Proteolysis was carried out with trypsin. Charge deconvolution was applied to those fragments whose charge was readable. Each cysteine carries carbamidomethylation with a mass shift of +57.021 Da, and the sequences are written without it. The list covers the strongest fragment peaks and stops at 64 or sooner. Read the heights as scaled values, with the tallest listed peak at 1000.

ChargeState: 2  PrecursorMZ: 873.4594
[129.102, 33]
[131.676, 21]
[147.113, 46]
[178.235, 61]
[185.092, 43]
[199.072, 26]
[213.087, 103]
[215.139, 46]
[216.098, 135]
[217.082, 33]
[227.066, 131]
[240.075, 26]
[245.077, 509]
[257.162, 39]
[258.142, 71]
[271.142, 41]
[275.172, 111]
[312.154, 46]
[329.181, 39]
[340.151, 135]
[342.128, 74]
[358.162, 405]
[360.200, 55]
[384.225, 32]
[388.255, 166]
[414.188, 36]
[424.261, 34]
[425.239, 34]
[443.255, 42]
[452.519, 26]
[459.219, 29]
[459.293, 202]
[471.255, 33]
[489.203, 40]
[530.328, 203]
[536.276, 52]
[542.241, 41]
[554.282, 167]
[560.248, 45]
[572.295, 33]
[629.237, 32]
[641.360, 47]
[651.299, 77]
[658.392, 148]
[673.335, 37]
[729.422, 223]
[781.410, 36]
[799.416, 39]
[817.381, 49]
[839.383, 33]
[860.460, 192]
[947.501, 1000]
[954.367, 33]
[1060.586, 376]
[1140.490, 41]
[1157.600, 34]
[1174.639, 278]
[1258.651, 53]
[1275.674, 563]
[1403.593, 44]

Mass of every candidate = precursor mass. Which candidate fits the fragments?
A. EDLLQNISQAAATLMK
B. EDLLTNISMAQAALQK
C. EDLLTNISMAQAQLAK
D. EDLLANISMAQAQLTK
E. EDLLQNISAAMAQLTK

Pick B, EDLLTNISMAQAALQK. Match counts for b and y ions: 4 for A, 16 for B, 14 for C, 4 for D and 4 for E.

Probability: 99%
Labelled peaks: 947.501 [y9] | 1275.674 [y12] | 245.077 [b2] | 358.162 [b3] | 1060.586 [y10] | 1174.639 [y11] | 729.422 [y7] | 530.328 [y5] | 459.293 [y4] | 860.460 [y8] | 554.282 [b5-H2O] | 388.255 [y3] | 658.392 [y6] | 216.098 [internal TN] | 340.151 [b3-H2O] | 227.066 [b2-H2O] | 275.172 [y2] | 258.142 [y2-NH3] | 1258.651 [y12-NH3] | 641.360 [y6-NH3] | 147.113 [y1] | 215.139 [internal LT] | 271.142 [internal AQA] | 257.162 [y2-H2O] | 799.416 [b7] | 329.181 [internal LTN] | 781.410 [b7-H2O] | 1157.600 [y11-NH3] | 129.102 [y1-H2O] | 217.082 [a2] | 572.295 [b5] | 384.225 [internal QAAL]